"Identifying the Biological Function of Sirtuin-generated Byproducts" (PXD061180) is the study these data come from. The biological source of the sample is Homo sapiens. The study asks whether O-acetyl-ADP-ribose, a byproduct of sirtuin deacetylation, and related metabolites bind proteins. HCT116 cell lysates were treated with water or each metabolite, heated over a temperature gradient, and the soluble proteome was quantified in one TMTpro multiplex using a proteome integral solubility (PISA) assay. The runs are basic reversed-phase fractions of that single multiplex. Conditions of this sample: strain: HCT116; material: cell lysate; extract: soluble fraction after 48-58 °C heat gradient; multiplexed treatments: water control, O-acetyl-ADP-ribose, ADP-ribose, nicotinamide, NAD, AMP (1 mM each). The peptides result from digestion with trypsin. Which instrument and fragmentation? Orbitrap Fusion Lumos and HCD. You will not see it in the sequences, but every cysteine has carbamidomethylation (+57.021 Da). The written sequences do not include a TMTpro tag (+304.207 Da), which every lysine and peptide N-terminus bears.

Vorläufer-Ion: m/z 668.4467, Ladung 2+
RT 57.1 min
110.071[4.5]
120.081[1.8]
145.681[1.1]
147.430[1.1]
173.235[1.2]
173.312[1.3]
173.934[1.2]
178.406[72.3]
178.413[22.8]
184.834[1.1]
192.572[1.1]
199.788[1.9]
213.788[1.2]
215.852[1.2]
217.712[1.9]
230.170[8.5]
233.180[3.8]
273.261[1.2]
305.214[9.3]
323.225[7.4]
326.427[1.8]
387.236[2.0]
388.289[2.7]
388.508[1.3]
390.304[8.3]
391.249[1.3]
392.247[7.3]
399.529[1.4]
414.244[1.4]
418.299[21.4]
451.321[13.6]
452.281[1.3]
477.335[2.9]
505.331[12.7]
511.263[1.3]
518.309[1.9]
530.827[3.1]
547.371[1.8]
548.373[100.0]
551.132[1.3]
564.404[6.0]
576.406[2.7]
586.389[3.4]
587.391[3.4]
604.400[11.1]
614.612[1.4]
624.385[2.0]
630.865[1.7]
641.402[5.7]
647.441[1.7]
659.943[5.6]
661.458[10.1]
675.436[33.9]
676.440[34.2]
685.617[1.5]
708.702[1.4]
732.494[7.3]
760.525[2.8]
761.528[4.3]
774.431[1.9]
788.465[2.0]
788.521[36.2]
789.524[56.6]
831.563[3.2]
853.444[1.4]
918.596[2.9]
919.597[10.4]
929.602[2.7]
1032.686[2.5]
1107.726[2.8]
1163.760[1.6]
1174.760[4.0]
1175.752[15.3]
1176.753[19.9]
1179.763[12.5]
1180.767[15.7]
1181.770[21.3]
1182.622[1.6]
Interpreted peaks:
451.321 → y1
548.373 → y2
661.458 → y3
732.494 → y4
831.563 → y5
918.596 → y6
418.299 → b1
505.331 → b2
604.400 → b3
675.436 → b4
788.521 → b5
586.389 → b3-H2O
390.304 → a1
477.335 → a2
576.406 → a3
647.441 → a4
760.525 → a5
305.214 → tag ion
Candidate: LSVAIPK
Probability correct: 99%
PTMs: only the fixed ones | Chemical formula: C50[13C]14H112N10[15N]4O15 | Precursor error: +0.4 ppm | Protein match: tRNA selenocysteine 1-associated protein 1 (TRNAU1AP, Q9NX07) | Location: 170-176 | Organism: Homo sapiens | Precursor neutral mass: 1334.879 Da